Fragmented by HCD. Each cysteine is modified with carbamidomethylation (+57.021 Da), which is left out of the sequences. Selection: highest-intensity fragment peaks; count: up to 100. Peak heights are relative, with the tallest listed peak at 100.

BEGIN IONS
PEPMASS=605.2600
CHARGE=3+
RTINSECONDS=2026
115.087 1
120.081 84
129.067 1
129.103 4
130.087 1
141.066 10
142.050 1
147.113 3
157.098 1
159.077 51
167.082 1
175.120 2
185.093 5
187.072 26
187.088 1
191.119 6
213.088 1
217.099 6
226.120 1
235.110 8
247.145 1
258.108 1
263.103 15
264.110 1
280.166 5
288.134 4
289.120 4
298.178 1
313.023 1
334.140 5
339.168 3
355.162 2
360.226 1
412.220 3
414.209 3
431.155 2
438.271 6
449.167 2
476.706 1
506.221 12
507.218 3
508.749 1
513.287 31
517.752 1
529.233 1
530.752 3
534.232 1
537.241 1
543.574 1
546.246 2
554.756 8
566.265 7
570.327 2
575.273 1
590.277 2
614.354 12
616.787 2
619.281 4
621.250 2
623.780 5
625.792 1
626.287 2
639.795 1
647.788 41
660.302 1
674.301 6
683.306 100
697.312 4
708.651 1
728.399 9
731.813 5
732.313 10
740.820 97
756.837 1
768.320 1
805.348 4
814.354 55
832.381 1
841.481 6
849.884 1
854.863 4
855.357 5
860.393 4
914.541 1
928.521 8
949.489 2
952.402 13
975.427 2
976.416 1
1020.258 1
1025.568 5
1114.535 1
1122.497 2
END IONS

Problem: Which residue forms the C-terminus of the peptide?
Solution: Aspartate (D).

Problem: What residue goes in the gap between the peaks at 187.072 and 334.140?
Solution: The step is 147.068; phenylalanine (F) has residue mass 147.068 and matches it.

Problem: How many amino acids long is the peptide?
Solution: 16 residues.

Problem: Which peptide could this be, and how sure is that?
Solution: {"DAFDAGERPSFDRDTD": "99%"}

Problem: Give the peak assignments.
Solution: immonium F (120.081), int. AG (129.067), int. PS-CO (157.098), a2 (159.077), int. PS-H2O (167.082), int. PS (185.093), b2 (187.072), int. SF-H2O (217.099), int. SF (235.110), int. AGE (258.108), int. FD (263.103), b3 (334.140), int. AGER (414.209), b4-H2O (431.155), b4 (449.167), y8++ (476.706), y4 (506.221), int. FDRD (534.232), y9-NH3++ (546.246), y9++ (554.756), y10++ (619.281), y5 (621.250), y11++ (647.788), y12-H2O++ (674.301), y12++ (683.306), y13-H2O++ (731.813), y13-NH3++ (732.313), y13++ (740.820), y6 (768.320), y14-H2O++ (805.348), y14++ (814.354), y7 (855.357), y8 (952.402)

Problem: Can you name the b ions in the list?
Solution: b2, b3 and b4.

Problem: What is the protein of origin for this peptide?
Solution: Rho GTPase-activating protein 25 (ARHGAP25, P42331), residues 212 to 227.